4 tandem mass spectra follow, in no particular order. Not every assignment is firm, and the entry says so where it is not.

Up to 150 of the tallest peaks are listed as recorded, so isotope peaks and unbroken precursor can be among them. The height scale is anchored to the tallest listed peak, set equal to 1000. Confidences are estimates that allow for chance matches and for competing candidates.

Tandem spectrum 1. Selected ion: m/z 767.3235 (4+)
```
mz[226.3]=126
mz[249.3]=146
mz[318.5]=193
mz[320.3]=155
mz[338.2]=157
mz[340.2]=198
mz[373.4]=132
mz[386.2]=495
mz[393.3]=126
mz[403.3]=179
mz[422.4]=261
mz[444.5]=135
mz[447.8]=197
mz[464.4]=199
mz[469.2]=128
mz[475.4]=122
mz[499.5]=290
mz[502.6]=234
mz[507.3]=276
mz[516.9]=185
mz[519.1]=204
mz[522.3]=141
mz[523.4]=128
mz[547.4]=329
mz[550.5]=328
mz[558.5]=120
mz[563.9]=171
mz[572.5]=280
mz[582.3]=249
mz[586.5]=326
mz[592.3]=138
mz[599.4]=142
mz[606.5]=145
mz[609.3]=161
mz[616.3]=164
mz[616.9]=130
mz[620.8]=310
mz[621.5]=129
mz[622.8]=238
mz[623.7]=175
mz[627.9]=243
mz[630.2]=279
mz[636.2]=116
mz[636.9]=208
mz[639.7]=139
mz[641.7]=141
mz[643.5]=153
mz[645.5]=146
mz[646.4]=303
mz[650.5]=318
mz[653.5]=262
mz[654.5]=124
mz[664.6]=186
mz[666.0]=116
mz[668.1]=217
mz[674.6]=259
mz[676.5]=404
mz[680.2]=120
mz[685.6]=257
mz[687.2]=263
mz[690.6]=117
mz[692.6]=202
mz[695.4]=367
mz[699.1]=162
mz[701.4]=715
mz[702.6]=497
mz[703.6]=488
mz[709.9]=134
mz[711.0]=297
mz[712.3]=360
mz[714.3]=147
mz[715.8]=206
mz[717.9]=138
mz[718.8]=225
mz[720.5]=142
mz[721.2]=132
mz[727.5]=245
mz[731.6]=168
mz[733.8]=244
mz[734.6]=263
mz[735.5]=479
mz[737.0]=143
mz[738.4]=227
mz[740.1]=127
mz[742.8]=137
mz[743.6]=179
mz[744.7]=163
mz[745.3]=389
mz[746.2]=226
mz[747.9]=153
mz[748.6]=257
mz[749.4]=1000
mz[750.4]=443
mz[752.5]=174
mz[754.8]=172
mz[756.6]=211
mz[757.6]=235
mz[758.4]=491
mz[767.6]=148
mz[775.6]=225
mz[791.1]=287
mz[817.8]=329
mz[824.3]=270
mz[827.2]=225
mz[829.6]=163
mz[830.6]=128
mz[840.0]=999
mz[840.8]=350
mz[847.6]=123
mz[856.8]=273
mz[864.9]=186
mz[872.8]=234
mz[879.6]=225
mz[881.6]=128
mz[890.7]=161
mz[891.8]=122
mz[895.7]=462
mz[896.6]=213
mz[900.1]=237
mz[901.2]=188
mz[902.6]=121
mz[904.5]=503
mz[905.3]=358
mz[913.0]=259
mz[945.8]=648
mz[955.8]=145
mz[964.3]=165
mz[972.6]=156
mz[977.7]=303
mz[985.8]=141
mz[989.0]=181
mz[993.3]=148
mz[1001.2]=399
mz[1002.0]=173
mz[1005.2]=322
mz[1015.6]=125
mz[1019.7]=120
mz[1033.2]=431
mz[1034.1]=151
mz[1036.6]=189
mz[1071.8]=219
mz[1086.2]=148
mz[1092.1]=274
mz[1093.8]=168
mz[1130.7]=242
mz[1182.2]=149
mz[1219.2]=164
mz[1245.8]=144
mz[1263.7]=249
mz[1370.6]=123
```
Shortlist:
* RS[Phospho]STSGDTEEEEEEEVVPFSSDEQKR [less likely, 25%]
* RSS[Phospho]TSGDTEEEEEEEVVPFSSDEQKR [less likely, 25%]
* RSSTS[Phospho]GDTEEEEEEEVVPFSSDEQKR [less likely, 25%]
* RSST[Phospho]SGDTEEEEEEEVVPFSSDEQKR [less likely, 10%]
* anything else [less likely, 15%]
Fragment ions, assuming the first:
ion	m/z
y9²⁺	547.4
y13²⁺	775.6
y14²⁺	840.0
y15²⁺	904.5
b7²⁺	386.2
b9	1001.2

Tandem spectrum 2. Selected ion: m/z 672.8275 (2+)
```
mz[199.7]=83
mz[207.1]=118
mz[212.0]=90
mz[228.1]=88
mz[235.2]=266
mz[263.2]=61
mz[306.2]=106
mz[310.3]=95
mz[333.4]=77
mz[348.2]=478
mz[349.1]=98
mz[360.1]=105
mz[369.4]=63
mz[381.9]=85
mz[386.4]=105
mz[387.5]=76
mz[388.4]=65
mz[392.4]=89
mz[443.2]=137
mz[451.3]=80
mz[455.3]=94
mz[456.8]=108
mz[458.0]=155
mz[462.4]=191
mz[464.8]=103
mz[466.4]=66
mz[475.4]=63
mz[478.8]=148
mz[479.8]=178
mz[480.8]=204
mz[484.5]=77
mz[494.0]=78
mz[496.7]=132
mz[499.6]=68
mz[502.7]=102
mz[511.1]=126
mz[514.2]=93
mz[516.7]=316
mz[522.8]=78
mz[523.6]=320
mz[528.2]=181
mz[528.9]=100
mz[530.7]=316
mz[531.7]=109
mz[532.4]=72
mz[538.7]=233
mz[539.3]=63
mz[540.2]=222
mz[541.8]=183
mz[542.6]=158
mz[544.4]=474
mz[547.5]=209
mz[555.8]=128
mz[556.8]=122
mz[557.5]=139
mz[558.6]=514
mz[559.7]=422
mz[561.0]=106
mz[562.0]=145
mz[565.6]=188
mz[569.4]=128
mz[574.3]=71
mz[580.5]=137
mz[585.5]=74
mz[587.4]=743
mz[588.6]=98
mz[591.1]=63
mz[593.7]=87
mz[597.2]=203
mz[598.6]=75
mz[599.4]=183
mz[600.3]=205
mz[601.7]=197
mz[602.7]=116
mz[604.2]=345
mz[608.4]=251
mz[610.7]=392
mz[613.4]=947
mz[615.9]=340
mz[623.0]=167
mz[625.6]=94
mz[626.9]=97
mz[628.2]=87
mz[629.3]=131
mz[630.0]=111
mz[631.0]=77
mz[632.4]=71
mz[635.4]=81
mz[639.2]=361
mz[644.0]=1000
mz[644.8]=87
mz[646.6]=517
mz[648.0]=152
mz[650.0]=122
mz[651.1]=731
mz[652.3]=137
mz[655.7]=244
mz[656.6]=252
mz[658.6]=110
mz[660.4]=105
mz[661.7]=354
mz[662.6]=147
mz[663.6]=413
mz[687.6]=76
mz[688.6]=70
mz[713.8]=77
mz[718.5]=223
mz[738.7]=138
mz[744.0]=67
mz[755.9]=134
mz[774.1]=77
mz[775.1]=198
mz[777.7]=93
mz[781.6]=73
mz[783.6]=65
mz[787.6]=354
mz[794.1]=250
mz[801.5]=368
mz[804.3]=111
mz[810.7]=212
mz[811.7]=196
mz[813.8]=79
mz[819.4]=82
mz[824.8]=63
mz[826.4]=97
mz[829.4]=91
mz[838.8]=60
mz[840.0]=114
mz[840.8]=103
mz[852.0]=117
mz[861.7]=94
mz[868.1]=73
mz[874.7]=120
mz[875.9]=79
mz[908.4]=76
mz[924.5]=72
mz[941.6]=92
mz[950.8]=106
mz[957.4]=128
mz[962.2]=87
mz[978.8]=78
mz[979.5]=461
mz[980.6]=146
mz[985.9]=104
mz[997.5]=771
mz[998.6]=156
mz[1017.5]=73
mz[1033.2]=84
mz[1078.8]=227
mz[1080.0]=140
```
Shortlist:
* AYLPVNESFGFT [almost certain, 98%]
Formula: C64H89N13O19
Bond coverage: 6 of 11
From protein: Elongation factor 2 (EEF2, P13639)
Species: Homo sapiens
Termini: one end was not made by the enzyme
Fragment ions:
ion	m/z
y5	558.6
y7	801.5
y9	997.5
b2	235.2
b3	348.2
b5	544.4
b6	658.6
b7	787.6
b8	874.7
y7-H2O	783.6
a2	207.1
p-H2O²⁺	663.6
y9 13C	998.6

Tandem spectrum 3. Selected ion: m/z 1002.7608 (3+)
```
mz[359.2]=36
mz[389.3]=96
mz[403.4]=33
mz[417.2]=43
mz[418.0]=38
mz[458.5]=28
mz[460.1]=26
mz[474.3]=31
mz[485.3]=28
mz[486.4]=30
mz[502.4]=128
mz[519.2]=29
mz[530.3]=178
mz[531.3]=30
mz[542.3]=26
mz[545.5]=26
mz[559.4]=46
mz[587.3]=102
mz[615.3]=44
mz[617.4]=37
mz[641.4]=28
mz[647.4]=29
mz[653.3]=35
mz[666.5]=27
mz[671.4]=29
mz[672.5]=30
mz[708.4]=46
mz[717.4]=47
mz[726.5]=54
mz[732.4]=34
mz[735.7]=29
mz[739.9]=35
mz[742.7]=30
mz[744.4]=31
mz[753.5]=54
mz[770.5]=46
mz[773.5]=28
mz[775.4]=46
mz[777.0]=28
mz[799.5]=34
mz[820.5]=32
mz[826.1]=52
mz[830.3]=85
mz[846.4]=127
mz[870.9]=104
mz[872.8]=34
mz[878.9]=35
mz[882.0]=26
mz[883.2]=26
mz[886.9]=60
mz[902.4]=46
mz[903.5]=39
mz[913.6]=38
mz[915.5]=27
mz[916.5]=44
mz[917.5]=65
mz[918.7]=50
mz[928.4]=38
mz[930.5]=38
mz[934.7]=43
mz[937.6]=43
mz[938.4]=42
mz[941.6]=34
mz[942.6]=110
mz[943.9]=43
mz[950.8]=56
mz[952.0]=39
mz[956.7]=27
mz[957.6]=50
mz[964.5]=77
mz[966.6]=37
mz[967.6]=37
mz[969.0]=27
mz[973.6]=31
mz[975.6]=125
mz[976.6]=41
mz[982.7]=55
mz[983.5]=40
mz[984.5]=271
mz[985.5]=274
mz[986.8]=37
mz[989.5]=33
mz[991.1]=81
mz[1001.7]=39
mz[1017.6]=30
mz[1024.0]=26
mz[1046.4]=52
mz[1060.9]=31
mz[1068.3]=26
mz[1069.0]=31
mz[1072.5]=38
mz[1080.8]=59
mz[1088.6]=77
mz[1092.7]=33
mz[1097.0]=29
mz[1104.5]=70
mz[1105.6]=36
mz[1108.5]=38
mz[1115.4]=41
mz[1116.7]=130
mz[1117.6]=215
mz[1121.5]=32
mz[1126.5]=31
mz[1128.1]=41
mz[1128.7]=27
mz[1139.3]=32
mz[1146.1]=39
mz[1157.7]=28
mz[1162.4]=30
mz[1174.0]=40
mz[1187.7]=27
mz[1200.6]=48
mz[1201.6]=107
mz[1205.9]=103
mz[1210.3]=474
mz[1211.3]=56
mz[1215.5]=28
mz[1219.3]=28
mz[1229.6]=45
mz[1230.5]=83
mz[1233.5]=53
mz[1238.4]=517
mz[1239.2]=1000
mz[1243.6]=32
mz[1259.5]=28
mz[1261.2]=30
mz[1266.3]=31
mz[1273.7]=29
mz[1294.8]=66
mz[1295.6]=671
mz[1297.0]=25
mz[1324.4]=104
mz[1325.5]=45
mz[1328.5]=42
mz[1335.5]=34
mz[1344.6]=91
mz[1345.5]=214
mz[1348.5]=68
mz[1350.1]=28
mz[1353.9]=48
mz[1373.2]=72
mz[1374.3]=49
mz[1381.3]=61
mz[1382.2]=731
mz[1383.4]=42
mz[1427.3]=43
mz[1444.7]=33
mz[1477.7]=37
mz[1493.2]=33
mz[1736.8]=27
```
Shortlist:
* GPYVLGPADREDEEEDEEEEEQTDPK as its M+1 isotope [highly likely, 85%]
* anything else [less likely, 15%]
Formula: C124H185N31O56
Bond coverage: 11 of 25
From protein: 1-phosphatidylinositol 4,5-bisphosphate phosphodiesterase beta-3 (PLCB3, Q01970)
Species: Homo sapiens
Fragment ions:
ion	m/z
y6	717.4
y7	846.4
y8	975.6
y9	1104.5
y10	1233.5
y11	1348.5
y20²⁺	1210.3
y21²⁺	1238.4
y23²⁺	1344.6
b4	417.2
b5	530.3
b6	587.3
b23²⁺	1324.4
y10-H2O	1215.5
b17-H2O²⁺	942.6
a5	502.4
b5 13C	531.3
y8 13C	976.6
y9 13C	1105.6

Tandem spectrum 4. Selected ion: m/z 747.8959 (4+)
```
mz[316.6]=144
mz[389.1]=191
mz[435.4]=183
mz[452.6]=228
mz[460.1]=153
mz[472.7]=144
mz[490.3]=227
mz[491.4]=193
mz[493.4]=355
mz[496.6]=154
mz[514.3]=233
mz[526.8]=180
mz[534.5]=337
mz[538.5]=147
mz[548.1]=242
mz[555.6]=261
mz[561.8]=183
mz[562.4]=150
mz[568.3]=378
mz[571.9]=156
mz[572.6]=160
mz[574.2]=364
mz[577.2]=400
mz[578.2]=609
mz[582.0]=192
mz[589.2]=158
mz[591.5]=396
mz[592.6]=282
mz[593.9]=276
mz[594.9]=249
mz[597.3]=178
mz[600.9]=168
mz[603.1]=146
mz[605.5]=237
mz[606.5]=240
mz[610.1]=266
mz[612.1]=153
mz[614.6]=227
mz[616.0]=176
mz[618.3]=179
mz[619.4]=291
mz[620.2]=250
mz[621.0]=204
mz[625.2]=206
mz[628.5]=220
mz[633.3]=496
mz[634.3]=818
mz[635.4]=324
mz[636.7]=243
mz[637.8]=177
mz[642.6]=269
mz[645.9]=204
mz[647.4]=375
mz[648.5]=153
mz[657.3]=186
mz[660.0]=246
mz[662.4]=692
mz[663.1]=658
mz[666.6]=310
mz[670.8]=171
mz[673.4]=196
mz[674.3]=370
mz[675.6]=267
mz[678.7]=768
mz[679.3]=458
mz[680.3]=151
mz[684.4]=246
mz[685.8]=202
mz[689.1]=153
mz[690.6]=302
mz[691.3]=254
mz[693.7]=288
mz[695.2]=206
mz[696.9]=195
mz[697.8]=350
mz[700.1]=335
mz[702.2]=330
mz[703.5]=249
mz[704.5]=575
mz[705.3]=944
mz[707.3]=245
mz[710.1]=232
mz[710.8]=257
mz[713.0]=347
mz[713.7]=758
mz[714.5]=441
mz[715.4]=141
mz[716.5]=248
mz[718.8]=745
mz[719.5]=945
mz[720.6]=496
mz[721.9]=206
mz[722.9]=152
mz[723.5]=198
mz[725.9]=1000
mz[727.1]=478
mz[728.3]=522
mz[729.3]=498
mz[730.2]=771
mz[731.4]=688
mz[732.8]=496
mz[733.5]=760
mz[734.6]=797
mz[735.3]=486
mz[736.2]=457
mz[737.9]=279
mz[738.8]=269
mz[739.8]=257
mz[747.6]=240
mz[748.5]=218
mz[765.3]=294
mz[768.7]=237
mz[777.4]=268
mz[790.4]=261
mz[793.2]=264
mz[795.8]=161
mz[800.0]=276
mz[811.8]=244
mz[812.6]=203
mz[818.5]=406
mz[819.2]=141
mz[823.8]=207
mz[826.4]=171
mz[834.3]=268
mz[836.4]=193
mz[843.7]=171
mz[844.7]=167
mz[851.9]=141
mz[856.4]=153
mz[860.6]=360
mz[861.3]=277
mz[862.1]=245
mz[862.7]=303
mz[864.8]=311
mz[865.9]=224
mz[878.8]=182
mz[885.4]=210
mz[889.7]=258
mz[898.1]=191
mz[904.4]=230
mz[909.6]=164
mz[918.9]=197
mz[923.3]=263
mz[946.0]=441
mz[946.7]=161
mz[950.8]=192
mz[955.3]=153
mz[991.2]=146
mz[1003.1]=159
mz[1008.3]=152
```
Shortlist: no peptide assigned

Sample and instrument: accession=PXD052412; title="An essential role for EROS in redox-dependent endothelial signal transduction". The biological source of the sample is Homo sapiens. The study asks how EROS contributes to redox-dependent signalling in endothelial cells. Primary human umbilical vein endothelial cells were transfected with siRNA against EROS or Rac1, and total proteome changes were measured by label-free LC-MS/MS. The protease here was trypsin. Which instrument and fragmentation? LTQ Orbitrap Elite and CID. Expect fragment mass errors of up to 0.5 m/z.